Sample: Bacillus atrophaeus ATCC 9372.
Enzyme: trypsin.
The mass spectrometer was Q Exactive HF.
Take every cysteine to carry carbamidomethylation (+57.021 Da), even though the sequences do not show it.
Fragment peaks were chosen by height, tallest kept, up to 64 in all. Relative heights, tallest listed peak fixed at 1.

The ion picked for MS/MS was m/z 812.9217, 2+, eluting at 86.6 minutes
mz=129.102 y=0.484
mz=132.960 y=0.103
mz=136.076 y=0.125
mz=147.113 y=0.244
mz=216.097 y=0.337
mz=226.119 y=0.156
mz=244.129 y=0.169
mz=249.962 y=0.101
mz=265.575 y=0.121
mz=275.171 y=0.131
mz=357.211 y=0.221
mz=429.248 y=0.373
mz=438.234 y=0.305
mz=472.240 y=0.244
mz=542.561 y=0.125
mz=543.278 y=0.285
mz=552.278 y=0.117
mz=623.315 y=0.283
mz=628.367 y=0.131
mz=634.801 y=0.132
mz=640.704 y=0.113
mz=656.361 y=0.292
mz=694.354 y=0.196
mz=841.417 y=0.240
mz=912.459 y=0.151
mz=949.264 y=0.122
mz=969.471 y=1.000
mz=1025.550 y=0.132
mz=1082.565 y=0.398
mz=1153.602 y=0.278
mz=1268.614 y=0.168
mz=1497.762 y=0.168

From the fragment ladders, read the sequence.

The 2+ precursor ion, m/z 812.9217, has neutral mass 1623.829 Da.

In the y series, reading runs from the C-terminus and begins at water plus a proton (19.018):
y1 147.113: +128.095 = K
y(n) 275.171: +128.058 = a gap that fits Q, or A + G (order open)
y(n) 438.234: +163.063 = Y
y(n) 552.278: +114.044 = N
y(n) 623.315: +71.037 = A
y(n) 694.354: +71.039 = A
y(n) 841.417: +147.063 = F
y(n) 912.459: +71.042 = A
y(n) 969.471: +57.012 = G
y(n) 1082.565: +113.094 = L/I
y(n) 1153.602: +71.037 = A
y(n) 1268.614: +115.012 = D
Whole peptide (MH+) minus the last y ion: 356.22 = a gap, left open

b fragments, read from the N-terminus, starting with one proton (1.007):
b2 244.129: +243.122 = a gap that fits D + K, or R + S (order open)
b3 357.211: +113.082 = L/I
b4 472.240: +115.029 = D
b5 543.278: +71.038 = A
b6 656.361: +113.083 = L/I

From these steps alone: {243.122}LDALGAFAANY{128.058}K. Leu and Ile weigh the same, so both are written L.

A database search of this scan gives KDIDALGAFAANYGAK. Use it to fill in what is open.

KD accounts for the 243.122 gap (calc. 243.122).
GA accounts for the 128.058 gap (calc. 128.059).
Total: 1623.826 Da calculated, 1623.829 Da from the precursor.

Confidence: 0.99
What each peak is:
969.471: y10+
129.102: y1-H2O+
1082.565: y11+
438.234: y4+
656.361: b6+
543.278: b5+
623.315: y6+
1153.602: y12+
147.113: y1+
472.240: b4+
841.417: y8+
357.211: b3+
694.354: y7+
244.129: b2+
1268.614: y13+
226.119: b2-H2O+
912.459: y9+
628.367: a6+
275.171: y3+
136.076: imm. Y
552.278: y5+